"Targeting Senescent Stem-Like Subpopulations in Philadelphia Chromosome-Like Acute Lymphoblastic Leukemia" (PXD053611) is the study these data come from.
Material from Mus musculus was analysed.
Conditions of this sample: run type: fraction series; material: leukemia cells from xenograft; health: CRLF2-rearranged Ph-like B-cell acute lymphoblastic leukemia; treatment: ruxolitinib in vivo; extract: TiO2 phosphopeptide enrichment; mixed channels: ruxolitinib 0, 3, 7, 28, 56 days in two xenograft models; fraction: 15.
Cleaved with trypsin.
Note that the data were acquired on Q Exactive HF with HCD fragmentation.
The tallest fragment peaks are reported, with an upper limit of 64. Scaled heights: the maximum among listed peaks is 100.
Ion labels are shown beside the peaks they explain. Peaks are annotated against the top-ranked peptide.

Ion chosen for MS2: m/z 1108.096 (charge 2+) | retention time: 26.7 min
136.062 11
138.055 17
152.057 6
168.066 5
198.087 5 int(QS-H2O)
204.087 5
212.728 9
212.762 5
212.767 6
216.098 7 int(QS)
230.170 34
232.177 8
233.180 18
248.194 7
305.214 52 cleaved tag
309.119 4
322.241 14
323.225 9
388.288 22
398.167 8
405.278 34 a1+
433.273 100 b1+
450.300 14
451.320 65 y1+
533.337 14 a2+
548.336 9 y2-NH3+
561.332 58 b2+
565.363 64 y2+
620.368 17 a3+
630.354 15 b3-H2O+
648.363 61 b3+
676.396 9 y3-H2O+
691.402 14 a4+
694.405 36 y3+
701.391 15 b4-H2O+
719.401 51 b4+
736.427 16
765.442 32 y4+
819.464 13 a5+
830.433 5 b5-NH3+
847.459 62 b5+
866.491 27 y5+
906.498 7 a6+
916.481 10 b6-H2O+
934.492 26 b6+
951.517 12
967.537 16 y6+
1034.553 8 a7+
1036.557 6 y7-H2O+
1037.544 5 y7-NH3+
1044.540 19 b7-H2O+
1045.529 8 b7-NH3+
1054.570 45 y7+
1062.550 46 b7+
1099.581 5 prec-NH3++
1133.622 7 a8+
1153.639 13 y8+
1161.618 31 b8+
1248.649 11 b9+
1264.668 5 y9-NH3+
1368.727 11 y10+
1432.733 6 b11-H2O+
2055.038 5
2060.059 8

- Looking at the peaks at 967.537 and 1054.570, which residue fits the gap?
  Observed difference: 87.033. Matching residue: serine (S). Residue mass: 87.032.

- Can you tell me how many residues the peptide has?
  Its length is 15 residues.

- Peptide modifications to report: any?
  Yes: a TMTpro tag on the N-terminus and a TMTpro tag on K15.

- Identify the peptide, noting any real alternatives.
  [TMTpro]-QQSAQSQVSTTAENK[TMTpro] [very strong, 99%]

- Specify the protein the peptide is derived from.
  RNA cytidine acetyltransferase (Nat10, Q8K224), residues 433 to 447.

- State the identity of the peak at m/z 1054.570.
  The ion at m/z 1054.570 is y7+, corresponding to the last 7 residues (STTAENK), charge 1+.